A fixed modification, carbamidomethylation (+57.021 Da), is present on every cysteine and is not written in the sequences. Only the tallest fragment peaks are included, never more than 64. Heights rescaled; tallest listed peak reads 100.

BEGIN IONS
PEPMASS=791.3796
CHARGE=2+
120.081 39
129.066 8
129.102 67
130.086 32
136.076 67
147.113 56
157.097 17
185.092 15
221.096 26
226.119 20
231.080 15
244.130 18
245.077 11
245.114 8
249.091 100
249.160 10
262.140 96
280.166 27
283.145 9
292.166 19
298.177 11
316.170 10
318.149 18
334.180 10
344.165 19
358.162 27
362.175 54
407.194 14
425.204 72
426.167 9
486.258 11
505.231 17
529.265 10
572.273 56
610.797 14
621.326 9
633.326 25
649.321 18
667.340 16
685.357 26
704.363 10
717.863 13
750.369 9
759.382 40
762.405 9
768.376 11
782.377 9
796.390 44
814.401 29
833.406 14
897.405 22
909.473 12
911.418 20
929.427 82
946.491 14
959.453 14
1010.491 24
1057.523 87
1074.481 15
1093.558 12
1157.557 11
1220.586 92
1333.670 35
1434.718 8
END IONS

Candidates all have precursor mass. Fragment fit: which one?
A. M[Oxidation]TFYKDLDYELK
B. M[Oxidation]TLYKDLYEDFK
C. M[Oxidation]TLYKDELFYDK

Select C (M[Oxidation]TLYKDELFYDK).

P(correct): 99%
Labelled peaks: b2 = 249.09 | y2 = 262.14 | y9 = 1220.59 | y8 = 1057.52 | y7 = 929.43 | y3 = 425.20 | immonium Y = 136.08 | y1-H2O = 129.10 | y1 = 147.11 | y4 = 572.27 | b3 = 362.18 | y6-H2O = 796.39 | precursor-CH4SO++ = 759.38 | immonium F = 120.08 | y10 = 1333.67 | y1-NH3 = 130.09 | y6 = 814.40 | int DEL = 358.16 | a2 = 221.10 | y5 = 685.36 | b8 = 1010.49 | b7 = 897.41 | y7-H2O = 911.42 | b3-H2O = 344.17 | int YK = 292.17 | y2-H2O = 244.13 | int DELF = 505.23 | y10++ = 667.34 | b2-H2O = 231.08 | b2-CH4SO = 185.09 | b8-CH4SO = 946.49 | y9++ = 610.80 | y3-H2O = 407.19 | b7-CH4SO = 833.41 | y11++ = 717.86 | b9-CH4SO = 1093.56 | b3-CH4SO = 298.18 | int KDEL = 486.26 | int DE = 245.08 | b9 = 1157.56 | a3 = 334.18 | b6-CH4SO = 704.36 | y8++ = 529.27 | int FYD = 426.17 | precursor-H2O++ = 782.38 | y2-NH3 = 245.11 | y11 = 1434.72